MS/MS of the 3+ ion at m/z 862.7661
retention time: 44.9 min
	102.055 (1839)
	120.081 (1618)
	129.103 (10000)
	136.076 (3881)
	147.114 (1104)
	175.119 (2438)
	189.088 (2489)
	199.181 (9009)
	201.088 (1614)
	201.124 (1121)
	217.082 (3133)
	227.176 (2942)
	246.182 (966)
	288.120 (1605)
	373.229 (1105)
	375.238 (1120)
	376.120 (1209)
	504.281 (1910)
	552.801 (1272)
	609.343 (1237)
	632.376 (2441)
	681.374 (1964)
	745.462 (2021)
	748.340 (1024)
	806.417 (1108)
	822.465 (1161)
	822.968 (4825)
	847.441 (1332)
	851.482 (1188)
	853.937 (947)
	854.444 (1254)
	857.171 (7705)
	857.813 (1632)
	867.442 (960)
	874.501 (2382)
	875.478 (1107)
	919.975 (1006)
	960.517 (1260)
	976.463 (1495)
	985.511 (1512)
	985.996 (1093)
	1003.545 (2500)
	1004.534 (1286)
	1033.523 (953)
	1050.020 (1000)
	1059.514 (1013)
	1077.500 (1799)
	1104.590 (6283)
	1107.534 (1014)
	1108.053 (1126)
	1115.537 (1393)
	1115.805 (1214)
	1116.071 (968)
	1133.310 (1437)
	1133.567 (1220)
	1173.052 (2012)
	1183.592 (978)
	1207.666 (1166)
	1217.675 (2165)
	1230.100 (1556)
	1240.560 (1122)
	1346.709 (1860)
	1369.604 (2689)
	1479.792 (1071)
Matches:
1. KLMDEMIDTYEITEEIKESLR: 99%
PTMs: none
Monoisotopic mass: 2585.2605 Da
Mass error: +6.2 ppm
Explained intensity: 38%
Backbone bonds with an ion: 16 of 20
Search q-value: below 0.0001
Protein's organism: Methanococcus maripaludis
Observed mass: 2585.276 Da
Assignments:
- 102.055: Imm-E
- 136.076: Imm-Y
- 175.119: y1
- 373.229: b3
- 375.238: y3
- 376.120: MDE internal
- 504.281: y4
- 552.801: y9++
- 609.343: y10++
- 632.376: y5
- 745.462: y6
- 748.340: b6
- 874.501: y7
- 919.975: y15++
- 976.463: b8
- 1003.545: y8
- 1050.020: y17++
- 1077.500: b9
- 1104.590: y9
- 1107.534: y18++
- 1173.052: y19++
- 1217.675: y10
- 1240.560: b10
- 1346.709: y11
- 1369.604: b11

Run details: Species in the dataset: Nitratidesulfovibrio vulgaris str. Hildenborough and Methanococcus maripaludis S2. The digest was prepared with trypsin. Data were collected with HCD fragmentation on Orbitrap Exploris 480.